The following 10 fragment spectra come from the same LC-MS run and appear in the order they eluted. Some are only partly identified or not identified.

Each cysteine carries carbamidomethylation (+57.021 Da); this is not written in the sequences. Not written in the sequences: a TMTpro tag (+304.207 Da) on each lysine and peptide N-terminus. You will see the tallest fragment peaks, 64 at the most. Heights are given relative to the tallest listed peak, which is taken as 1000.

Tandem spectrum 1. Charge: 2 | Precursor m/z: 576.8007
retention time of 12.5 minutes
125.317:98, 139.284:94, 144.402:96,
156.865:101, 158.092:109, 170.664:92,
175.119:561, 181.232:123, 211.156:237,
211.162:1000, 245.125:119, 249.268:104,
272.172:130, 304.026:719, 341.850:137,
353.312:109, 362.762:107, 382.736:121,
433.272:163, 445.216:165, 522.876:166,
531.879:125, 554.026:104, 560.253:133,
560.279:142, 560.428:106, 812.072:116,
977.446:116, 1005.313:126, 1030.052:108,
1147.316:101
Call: unassigned

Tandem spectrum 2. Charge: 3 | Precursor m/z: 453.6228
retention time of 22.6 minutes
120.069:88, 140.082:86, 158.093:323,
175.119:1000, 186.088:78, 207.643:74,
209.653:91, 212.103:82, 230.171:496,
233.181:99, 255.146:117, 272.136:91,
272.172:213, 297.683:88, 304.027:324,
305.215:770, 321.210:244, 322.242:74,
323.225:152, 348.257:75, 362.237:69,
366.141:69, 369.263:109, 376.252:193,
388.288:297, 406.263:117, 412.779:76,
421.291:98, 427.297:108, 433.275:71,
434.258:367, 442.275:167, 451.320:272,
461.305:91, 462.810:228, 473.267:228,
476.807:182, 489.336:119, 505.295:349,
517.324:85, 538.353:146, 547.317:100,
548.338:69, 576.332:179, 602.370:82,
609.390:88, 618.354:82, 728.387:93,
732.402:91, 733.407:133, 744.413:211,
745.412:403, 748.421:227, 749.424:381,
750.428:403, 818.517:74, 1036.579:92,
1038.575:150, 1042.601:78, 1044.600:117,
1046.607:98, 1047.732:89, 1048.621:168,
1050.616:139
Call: none found

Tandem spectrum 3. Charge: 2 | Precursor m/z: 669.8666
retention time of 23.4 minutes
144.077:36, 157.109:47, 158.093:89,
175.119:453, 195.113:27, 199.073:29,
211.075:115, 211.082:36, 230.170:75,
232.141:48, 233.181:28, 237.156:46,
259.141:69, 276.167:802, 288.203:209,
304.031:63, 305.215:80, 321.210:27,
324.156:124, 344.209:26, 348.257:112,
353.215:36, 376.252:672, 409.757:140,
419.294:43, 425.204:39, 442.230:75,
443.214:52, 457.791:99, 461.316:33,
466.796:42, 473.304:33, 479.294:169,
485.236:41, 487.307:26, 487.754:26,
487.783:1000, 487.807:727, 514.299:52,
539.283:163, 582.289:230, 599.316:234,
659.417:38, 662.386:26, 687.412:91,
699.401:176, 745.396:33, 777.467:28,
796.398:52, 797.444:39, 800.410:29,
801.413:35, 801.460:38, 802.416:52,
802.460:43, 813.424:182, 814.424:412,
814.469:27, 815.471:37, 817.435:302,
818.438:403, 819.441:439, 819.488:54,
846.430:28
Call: no reliable match

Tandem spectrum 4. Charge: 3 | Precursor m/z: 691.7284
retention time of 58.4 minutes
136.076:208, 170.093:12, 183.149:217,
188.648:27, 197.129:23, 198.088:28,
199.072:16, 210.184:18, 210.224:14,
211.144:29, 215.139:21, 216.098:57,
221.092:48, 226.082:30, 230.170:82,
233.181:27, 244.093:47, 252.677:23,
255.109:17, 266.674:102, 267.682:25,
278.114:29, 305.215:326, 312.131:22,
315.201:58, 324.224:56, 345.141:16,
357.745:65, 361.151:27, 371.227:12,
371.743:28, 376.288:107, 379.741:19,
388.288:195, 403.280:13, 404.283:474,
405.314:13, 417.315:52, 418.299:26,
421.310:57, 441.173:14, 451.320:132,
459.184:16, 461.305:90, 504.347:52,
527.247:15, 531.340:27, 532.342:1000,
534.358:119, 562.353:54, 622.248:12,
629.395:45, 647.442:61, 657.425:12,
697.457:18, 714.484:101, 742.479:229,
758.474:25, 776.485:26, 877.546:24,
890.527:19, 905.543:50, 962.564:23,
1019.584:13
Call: no reliable match

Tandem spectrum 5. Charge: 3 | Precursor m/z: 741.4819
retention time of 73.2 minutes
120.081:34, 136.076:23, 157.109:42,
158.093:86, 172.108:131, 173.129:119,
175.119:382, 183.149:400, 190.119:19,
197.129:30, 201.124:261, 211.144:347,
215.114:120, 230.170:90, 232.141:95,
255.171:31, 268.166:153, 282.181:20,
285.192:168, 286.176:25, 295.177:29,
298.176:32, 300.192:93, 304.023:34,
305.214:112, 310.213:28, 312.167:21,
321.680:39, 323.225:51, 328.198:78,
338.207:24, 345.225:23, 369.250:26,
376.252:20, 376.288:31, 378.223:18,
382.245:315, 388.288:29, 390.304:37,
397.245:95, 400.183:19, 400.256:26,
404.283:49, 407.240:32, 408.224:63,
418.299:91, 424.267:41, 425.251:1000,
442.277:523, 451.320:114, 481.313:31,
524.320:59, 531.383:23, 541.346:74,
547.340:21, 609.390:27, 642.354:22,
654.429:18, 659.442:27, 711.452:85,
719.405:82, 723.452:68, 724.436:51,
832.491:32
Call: unknown

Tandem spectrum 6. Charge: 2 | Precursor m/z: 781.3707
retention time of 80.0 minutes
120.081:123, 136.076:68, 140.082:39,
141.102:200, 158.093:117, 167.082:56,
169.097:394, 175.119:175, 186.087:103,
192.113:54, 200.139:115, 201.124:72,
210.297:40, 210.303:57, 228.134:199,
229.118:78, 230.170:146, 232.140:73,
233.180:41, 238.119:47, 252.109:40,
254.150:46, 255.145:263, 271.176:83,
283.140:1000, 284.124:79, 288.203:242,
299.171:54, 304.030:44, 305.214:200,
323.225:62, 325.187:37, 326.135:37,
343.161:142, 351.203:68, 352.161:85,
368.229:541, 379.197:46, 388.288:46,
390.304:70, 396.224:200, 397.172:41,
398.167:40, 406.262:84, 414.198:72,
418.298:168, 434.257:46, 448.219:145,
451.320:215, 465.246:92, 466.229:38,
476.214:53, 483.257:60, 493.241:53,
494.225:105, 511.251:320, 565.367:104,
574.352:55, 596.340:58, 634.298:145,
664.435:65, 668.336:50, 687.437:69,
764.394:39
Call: ETFMDCLEGR
Confidence: tentative
Other candidates: -
Explained peaks:
  175.119 y1
  232.140 y2
  634.298 y5
  434.257 b1
  158.093 y1-NH3
  406.262 a1
  120.081 F immonium
  305.214 intact tag

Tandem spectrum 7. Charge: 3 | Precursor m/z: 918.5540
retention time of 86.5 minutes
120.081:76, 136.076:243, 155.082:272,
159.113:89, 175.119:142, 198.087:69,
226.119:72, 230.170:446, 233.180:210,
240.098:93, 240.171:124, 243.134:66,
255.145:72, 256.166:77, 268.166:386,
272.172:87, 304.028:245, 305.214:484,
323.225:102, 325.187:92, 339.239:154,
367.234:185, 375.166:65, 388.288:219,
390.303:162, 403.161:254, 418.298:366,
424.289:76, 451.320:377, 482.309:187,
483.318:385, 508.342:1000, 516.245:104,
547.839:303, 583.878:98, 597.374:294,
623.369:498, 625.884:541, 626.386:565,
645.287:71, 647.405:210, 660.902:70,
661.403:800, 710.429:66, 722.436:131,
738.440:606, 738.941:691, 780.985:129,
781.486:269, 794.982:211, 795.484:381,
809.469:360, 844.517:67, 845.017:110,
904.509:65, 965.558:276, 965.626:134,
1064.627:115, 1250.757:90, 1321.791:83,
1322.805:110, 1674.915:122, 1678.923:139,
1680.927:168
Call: no confident match

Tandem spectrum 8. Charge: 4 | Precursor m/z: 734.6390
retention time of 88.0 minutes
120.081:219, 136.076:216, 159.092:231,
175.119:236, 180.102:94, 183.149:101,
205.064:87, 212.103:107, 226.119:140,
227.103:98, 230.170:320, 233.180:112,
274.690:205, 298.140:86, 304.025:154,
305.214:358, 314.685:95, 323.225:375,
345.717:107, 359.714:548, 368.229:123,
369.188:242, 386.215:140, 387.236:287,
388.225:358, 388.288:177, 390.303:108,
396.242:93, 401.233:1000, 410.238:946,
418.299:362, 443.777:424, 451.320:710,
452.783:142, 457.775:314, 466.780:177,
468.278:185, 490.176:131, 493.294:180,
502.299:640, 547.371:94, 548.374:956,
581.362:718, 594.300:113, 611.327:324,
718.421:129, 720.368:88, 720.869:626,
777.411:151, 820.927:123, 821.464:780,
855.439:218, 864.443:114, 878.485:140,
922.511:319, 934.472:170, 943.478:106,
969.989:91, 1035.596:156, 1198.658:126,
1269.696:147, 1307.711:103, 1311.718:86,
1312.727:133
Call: no peptide assigned
Seems to contain ions of: IYHTIAYLTPLPQPNR [z=3] - y1 175.119, y3 386.215, b2 581.362, y5 611.327, b3 718.421, y7 821.464, y8 922.511, y9 1035.596, y10 1198.658, y11 1269.696

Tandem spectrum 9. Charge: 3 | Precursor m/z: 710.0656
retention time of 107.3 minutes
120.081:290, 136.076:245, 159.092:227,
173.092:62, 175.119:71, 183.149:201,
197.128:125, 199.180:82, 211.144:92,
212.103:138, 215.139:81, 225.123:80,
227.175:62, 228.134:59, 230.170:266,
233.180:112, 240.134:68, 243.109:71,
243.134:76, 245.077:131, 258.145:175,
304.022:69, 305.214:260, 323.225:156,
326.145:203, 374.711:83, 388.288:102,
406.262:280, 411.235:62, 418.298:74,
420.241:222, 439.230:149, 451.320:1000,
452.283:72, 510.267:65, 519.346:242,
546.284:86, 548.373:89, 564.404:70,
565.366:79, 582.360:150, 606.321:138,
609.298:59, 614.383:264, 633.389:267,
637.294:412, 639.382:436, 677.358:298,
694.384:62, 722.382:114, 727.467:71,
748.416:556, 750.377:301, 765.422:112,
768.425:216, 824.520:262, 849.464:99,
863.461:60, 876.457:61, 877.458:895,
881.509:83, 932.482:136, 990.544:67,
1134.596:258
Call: no confident match

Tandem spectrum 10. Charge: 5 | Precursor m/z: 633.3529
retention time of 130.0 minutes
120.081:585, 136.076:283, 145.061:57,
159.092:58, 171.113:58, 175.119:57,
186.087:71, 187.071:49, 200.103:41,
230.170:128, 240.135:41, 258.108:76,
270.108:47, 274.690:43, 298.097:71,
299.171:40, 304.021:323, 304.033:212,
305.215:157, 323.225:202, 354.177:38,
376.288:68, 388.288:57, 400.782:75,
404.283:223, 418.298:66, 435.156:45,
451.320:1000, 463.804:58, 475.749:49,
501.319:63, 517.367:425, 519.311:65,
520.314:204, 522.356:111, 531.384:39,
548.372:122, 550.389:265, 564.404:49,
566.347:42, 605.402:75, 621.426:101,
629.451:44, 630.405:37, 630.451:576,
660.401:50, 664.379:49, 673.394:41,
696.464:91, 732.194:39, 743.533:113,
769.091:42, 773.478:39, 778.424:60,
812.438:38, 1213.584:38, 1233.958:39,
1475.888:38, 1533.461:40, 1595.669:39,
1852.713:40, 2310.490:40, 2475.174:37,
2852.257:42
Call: not identified

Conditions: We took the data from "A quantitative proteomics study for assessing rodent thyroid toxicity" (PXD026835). Taxon: Rattus norvegicus. Tissue lysed in RIPA buffer with inhibitors; SP3 digestion with trypsin; TMTpro 16-plex labelling; two fractions; nano-LC (UltiMate 3000, NanoMate ESI) on Q Exactive HF, top-15 data-dependent acquisition. Experimental condition: strain: Wistar (RjHan:WI), male; material: liver; fraction: 1. Digest: trypsin. Which instrument and fragmentation? Q Exactive HF and HCD.